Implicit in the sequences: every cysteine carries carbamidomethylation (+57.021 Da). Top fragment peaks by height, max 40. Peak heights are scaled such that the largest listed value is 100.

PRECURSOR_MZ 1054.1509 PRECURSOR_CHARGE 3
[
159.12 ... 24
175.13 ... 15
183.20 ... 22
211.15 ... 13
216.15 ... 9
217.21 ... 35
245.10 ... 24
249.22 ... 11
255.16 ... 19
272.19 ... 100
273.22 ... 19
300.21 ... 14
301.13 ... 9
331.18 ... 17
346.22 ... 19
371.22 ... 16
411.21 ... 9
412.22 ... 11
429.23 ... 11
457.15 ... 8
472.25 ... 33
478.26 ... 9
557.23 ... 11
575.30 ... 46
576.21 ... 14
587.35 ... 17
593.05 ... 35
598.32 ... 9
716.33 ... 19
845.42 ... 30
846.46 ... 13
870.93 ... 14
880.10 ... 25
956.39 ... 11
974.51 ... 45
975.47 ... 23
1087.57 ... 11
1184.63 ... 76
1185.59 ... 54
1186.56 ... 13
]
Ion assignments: 159.12 is immonium W | 175.13 is y(1) | 255.16 is y(2)-NH3 | 272.19 is y(2) | 300.21 is b(2) | 371.22 is y(3) | 411.21 is b(3)-H2O | 429.23 is b(3) | 472.25 is y(4) | 587.35 is y(5) | 593.05 is y(10)++ | 716.33 is y(6) | 845.42 is y(7) or b(6) | 870.93 is y(16)-H2O++ | 880.10 is y(16)++ | 956.39 is y(8)-H2O | 974.51 is y(8) | 975.47 is y(8) isotope | 1087.57 is y(9) | 1184.63 is y(10) | 1185.59 is y(10) isotope
Suggested sequence: WIETEWNNTVEPFTGGDPIEEEDTVPR (prob. 99%)
Theoretical neutral mass: 3159.4309 Da
Error: -0.0 ppm
Explained intensity: 66%
Backbone bonds with an ion: 12 of 26
Protein: Biotin-dependent acyl-coenzyme A carboxylase alpha3 subunit (accA3, I7G6G9)
Location: 450-476
Protein's organism: Mycolicibacterium smegmatis

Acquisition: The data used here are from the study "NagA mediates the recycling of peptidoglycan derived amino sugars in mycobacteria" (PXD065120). Source organism: Mycolicibacterium smegmatis. Experimental condition: material: whole cells; medium: Middlebrook 7H9; time: mid-exponential phase (OD600 0.8); genotype: nagA deletion mutant. Digestion enzyme: trypsin. Acquisition instrument: Orbitrap Fusion. Fragment m/z values are accurate only to about 0.5.